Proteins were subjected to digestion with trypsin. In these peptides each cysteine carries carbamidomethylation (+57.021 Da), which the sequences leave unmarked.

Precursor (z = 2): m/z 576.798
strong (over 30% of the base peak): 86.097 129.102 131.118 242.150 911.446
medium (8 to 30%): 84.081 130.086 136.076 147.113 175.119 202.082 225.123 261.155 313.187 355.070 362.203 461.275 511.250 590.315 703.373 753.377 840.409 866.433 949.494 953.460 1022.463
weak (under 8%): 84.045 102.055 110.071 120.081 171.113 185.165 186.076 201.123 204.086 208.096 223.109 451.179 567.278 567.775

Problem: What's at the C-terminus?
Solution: K, lysine.

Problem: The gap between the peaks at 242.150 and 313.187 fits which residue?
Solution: Measured gap 71.037 versus residue mass 71.037: a match to alanine (A).

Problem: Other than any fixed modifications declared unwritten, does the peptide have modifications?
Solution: No reportable modification.

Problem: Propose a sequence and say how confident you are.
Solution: LQASYEVTNK (confident, 99%)

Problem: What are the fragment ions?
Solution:
86.097: immonium L/I
242.150: b2
911.446: y8
129.102: y1-H2O
225.123: b2-NH3
136.076: immonium Y
840.409: y7
362.203: y3
147.113: y1
84.081: immonium K-NH3
511.250: y9-H2O++
590.315: y5
261.155: y2
461.275: y4
753.377: y6
313.187: b3
130.086: y1-NH3
451.179: internal ASYE
201.123: internal VT
84.045: immonium E-H2O
102.055: immonium E

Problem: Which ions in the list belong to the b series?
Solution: b2 and b3.

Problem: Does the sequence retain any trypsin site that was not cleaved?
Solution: No missed cleavages.

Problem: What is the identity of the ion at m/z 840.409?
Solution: The ion y7 gives the peak at m/z 840.409; it corresponds to the last 7 residues (SYEVTNK), charge 1+.